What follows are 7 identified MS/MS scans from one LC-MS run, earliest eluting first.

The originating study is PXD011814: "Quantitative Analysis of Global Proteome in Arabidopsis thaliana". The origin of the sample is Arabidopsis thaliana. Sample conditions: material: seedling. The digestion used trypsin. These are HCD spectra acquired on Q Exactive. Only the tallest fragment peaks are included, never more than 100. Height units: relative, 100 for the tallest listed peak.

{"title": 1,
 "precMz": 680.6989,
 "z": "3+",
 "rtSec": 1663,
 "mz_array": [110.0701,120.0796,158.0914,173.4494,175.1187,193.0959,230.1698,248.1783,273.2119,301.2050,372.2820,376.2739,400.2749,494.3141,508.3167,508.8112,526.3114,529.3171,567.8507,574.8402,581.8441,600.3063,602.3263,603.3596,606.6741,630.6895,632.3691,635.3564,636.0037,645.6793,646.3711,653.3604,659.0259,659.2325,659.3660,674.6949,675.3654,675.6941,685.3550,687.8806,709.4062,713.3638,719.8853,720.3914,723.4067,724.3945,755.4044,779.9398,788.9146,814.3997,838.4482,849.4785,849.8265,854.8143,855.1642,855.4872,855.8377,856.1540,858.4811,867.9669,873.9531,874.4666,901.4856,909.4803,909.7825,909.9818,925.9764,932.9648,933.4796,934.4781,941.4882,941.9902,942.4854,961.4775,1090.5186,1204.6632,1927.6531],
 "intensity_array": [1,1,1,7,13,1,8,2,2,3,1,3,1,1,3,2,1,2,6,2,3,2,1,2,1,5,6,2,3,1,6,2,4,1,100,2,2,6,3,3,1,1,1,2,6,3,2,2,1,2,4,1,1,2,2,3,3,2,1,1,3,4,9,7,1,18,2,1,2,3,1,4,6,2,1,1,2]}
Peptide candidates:
1. (tmt)-AVEK(tmt)EFEM(ox)ALQDR, probability 0.90
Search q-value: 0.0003; Neutral mass: 2039.075 Da
Assigned peaks:
parent-CH4SO+++: 659.3660
y1: 175.1187
whole tag: 230.1698
b7++: 646.3711
b5++: 508.3167
b6++: 581.8441
b1: 301.2050
y8-CH4SO: 961.4775
b12++: 933.4796
b9++: 755.4044
b3: 529.3171
parent-H2O+++: 674.6949
b8++ isotope: 720.3914
y7-CH4SO: 814.3997
a1: 273.2119
immonium F: 120.0796
b2: 400.2749
y5: 602.3263
y1-NH3: 158.0914
b8++: 719.8853
a2: 372.2820
y9-CH4SO: 1090.5186

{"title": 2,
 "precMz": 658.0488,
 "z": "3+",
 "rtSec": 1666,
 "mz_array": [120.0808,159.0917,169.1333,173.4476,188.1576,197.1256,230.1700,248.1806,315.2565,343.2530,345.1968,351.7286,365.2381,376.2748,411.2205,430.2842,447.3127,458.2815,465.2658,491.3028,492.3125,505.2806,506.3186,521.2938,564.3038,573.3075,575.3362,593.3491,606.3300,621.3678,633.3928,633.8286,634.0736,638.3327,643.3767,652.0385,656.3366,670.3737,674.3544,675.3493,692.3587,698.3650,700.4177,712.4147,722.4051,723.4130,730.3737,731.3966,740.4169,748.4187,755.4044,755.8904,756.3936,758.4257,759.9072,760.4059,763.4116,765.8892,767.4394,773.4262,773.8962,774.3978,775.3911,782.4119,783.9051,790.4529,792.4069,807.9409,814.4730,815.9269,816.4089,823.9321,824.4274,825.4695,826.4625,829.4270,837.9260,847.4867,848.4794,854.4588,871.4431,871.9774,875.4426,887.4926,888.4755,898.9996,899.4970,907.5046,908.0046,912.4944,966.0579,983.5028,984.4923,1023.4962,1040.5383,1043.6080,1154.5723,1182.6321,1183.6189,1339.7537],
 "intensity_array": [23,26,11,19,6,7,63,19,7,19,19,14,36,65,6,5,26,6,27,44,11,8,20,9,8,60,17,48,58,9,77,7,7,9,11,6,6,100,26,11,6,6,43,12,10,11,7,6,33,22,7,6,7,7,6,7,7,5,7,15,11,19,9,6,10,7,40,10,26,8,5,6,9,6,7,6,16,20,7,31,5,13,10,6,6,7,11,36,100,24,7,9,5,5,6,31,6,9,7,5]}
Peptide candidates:
1. (tmt)-DLDTVRPVVDWAK(tmt), probability 0.99
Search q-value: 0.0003; Neutral mass: 1971.125 Da
Assigned peaks:
b10++: 670.3737
y3: 633.3928
y1: 376.2748
whole tag: 230.1700
b3: 573.3075
y10++: 700.4177
y7: 1043.6080
b6++: 465.2658
b4: 674.3544
immonium W: 159.0917
y2: 447.3127
y12++: 814.4730
b6-NH3: 912.4944
y4: 748.4187
y5: 847.4867
b1: 345.1968
b5: 773.4262
b7-NH3++: 505.2806
b11++: 763.4116
y4-NH3: 731.3966
int. PVVD: 411.2205
parent-H2O+++: 652.0385
b2: 458.2815
a2: 430.2842

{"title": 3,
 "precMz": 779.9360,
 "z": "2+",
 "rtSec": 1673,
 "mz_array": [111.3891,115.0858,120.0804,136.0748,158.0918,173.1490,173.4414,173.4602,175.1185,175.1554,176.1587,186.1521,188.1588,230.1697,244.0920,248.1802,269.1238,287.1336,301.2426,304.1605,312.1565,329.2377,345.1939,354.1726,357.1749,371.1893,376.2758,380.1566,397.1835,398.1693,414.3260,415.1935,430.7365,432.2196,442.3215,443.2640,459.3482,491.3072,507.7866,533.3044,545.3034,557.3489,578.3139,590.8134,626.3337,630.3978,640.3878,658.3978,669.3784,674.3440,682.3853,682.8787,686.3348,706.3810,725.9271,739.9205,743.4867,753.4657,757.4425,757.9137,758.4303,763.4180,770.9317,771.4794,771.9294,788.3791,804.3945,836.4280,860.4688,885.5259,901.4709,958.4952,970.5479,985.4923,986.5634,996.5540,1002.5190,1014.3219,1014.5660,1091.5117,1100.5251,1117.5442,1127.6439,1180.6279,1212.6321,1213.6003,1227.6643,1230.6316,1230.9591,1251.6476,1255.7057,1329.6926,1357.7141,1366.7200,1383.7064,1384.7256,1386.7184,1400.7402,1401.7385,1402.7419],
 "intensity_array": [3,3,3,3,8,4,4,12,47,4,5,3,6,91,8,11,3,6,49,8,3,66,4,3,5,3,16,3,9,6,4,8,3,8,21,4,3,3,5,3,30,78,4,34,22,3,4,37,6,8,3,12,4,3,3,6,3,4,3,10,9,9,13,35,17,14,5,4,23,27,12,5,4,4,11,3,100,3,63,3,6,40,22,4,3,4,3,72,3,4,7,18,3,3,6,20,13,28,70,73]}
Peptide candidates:
1. (tmt)-VLDTINEIQER, probability 0.99
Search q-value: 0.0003; Neutral mass: 1557.857 Da
Assigned peaks:
y8: 1002.5190
whole tag: 230.1697
b3: 557.3489
y10: 1230.6316
b1: 329.2377
b7: 1014.5660
a1: 301.2426
y1: 175.1185
y9: 1117.5442
b4: 658.3978
b5: 771.4794
y4: 545.3034
b6: 885.5259
b8: 1127.6439
b2: 442.3215
parent-H2O++: 770.9317
y7: 901.4709
a7: 986.5634
int. NE: 244.0920
y5: 674.3440
y3-NH3: 415.1935
y1-NH3: 158.0918
y3: 432.2196
y2: 304.1605
b9: 1255.7057
y2-NH3: 287.1336
y9-NH3: 1100.5251
int. INE: 357.1749
b4-H2O: 640.3878
y8-NH3: 985.4923
y10-NH3: 1213.6003
b5-H2O: 753.4657
a2: 414.3260
a4: 630.3978
a5: 743.4867
b7-H2O: 996.5540
int. EIQ: 371.1893

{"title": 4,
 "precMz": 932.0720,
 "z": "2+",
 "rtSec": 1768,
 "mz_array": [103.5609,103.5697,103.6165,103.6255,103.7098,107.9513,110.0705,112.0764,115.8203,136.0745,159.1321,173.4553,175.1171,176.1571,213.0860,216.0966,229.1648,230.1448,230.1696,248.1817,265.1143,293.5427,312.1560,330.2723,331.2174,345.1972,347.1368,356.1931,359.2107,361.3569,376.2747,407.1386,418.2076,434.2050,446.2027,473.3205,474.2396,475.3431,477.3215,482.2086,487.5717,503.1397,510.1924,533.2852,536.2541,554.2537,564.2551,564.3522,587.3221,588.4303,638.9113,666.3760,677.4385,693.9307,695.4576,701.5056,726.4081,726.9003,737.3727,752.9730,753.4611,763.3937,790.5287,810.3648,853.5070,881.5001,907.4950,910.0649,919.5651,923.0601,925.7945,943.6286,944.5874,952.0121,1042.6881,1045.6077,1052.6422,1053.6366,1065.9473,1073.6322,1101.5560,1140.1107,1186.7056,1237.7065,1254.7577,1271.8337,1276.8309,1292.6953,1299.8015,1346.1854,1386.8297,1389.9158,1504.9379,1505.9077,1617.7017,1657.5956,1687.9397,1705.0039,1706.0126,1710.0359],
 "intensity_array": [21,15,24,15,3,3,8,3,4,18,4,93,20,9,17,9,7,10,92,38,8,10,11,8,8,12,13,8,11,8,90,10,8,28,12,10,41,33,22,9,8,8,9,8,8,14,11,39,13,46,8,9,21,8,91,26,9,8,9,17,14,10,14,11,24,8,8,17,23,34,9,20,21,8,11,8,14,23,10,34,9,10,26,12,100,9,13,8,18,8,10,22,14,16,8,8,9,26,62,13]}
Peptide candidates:
1. (tmt)-EDIK(tmt)ELLSTK(tmt), probability 0.99
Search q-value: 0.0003; Neutral mass: 1862.129 Da
Assigned peaks:
whole tag: 230.1696
y8++: 695.4576
y1: 376.2747
b2: 474.2396
y3: 564.3522
parent-H2O++: 923.0601
b5: 1073.6322
b6: 1186.7056
y6: 919.5651
y8: 1389.9158
y2: 477.3215
y4: 677.4385
b4: 944.5874
b7: 1299.8015
y9++: 752.9730
y5: 790.5287
y9: 1504.9379
b3: 587.3221
y7: 1276.8309
b1: 359.2107
b8: 1386.8297
a1: 331.2174
y7++: 638.9113

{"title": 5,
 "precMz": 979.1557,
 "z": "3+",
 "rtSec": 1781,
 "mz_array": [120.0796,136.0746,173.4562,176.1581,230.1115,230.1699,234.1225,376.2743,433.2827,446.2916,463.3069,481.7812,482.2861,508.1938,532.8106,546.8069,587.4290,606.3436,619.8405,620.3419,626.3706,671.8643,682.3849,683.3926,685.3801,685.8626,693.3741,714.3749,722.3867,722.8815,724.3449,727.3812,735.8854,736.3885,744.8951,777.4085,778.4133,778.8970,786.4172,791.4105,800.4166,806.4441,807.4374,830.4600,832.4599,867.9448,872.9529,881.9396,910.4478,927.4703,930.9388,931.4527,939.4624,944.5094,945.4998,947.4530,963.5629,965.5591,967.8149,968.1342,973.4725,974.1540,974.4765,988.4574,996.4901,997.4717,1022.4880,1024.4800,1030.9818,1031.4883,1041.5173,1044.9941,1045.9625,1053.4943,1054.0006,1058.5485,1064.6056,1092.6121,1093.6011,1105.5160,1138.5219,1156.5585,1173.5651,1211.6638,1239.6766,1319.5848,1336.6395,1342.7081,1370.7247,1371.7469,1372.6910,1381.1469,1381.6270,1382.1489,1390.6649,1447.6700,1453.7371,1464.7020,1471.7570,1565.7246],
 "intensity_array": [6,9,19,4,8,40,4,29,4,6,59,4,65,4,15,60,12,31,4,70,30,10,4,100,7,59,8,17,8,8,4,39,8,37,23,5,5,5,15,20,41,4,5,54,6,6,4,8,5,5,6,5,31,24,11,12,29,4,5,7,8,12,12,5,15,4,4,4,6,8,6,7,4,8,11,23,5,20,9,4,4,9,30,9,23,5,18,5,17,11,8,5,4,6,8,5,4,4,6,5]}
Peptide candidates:
1. (tmt)-K(tmt)FNDEFMTQYDNNFGYSK(tmt), probability 0.99
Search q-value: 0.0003; Neutral mass: 2934.445 Da
Assigned peaks:
y4: 683.3926
b6++: 620.3419
b4++: 482.2861
b5++: 546.8069
y2: 463.3069
b7++: 685.8626
y5: 830.4600
b9++: 800.4166
whole tag: 230.1699
b8-H2O++: 727.3812
b8++: 736.3885
b11++: 939.4624
y3: 626.3706
y8: 1173.5651
y1: 376.2743
b4: 963.5629
y6: 944.5094
b6: 1239.6766
y7: 1058.5485
b5: 1092.6121
b9-H2O++: 791.4105
y9: 1336.6395
b7: 1370.7247
b12++: 996.4901
b1: 587.4290
b13++ isotope: 1054.0006
y8-NH3: 1156.5585
immonium Y: 136.0746
b10++: 881.9396
int. TQ: 230.1115
parent-NH3+++: 973.4725
b13++: 1053.4943
b13-NH3++: 1044.9941
y7-NH3: 1041.5173
b8: 1471.7570
immonium F: 120.0796
b11-NH3++: 930.9388
y11: 1565.7246
y6-NH3: 927.4703
y10-NH3: 1447.6700
y10-NH3++: 724.3449
y10: 1464.7020
b10-H2O++: 872.9529
b8-H2O: 1453.7371

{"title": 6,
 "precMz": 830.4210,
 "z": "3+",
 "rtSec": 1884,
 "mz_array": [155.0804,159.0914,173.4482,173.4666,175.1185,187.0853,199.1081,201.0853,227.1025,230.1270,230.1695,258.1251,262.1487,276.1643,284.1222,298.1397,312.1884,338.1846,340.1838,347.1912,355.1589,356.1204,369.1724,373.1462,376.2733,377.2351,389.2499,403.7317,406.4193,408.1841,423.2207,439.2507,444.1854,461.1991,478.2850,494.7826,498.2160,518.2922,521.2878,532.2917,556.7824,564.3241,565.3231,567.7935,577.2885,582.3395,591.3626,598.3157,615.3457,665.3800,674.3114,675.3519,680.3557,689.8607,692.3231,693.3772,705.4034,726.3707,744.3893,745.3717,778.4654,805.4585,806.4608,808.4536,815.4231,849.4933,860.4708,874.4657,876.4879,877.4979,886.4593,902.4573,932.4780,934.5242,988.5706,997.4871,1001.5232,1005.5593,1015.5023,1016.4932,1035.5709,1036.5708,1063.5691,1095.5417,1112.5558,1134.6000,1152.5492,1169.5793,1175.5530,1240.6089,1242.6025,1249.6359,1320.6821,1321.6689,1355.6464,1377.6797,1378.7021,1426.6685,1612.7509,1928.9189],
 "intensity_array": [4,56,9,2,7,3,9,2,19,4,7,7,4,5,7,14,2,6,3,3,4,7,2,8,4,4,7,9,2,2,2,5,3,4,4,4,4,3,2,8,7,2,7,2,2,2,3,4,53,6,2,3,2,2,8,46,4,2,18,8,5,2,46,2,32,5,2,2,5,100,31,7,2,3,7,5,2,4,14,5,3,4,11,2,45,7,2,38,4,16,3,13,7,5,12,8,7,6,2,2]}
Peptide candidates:
1. (tmt)-FTSQLAWADAGPEAAEPEITR, probability 0.99
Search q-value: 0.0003; Neutral mass: 2488.241 Da
Assigned peaks:
b6: 877.4979
immonium W: 159.0914
y5: 615.3457
b4: 693.3772
b5: 806.4608
y10: 1112.5558
y11: 1169.5793
y7: 815.4231
y8: 886.4593
int. PE: 227.1025
y6: 744.3893
y12: 1240.6089
y9: 1015.5023
int. PEA: 298.1397
b9: 1249.6359
y13: 1355.6464
b7: 1063.5691
int. PE-CO: 199.1081
b11: 1377.6797
int. GPE: 284.1222
int. AW: 258.1251
y3: 389.2499
b10: 1320.6821
y1: 175.1185
y10++: 556.7824
b8: 1134.6000
b3: 565.3231
whole tag: 230.1695
a4: 665.3800
y14: 1426.6685
a5: 778.4654
y9-H2O: 997.4871
y2: 276.1643
y5-NH3: 598.3157
int. AW-CO: 230.1270
b1: 377.2351
int. GP: 155.0804
int. PEAAE: 498.2160
int. AGPE: 355.1589
b2: 478.2850
y4: 518.2922
int. PEI: 340.1838
int. AWAD: 444.1854
y10-NH3: 1095.5417
int. EA: 201.0853
y6-H2O: 726.3707
b6-NH3: 860.4708
y15: 1612.7509
y11-NH3: 1152.5492

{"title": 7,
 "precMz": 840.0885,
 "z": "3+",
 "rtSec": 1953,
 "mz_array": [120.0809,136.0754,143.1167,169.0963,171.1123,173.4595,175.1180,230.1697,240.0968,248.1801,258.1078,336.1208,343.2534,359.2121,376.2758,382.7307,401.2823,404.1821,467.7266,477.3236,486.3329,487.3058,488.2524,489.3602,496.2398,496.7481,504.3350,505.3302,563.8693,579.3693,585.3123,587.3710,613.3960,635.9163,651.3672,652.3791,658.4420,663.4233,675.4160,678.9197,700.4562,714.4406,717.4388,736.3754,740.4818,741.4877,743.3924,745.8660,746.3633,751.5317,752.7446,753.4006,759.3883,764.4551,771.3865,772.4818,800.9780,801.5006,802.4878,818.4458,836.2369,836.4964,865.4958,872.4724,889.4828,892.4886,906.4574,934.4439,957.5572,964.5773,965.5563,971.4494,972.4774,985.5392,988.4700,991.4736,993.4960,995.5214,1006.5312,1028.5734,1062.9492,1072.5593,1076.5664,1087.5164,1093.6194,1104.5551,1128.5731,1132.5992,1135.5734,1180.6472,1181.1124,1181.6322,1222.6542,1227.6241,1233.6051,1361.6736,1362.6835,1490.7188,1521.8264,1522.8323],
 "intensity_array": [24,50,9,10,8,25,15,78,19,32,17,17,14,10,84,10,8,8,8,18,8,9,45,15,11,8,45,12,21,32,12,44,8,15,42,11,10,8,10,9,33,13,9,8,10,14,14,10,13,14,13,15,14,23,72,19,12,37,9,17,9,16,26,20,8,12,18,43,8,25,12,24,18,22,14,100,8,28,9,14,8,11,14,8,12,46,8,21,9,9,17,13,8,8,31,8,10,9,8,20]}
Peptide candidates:
1. (tmt)-EEPWYGIEQEYTLM(ox)QK(tmt), probability 0.99
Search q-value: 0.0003; Neutral mass: 2517.244 Da
Assigned peaks:
b6: 991.4736
y1: 376.2758
whole tag: 230.1697
b4: 771.3865
immonium Y: 136.0754
b7: 1104.5551
b2: 488.2524
y2: 504.3350
y3-CH4SO: 587.3710
b5: 934.4439
y3: 651.3672
y5-CH4SO: 801.5006
y4-CH4SO: 700.4562
b8: 1233.6051
y5: 865.4958
y4: 764.4551
a5: 906.4574
a4: 743.3924
a7: 1076.5664
y6: 1028.5734
b3: 585.3123
b1: 359.2121
y4++: 382.7307
b9 isotope: 1362.6835
b10: 1490.7188
y2-NH3: 487.3058
b9: 1361.6736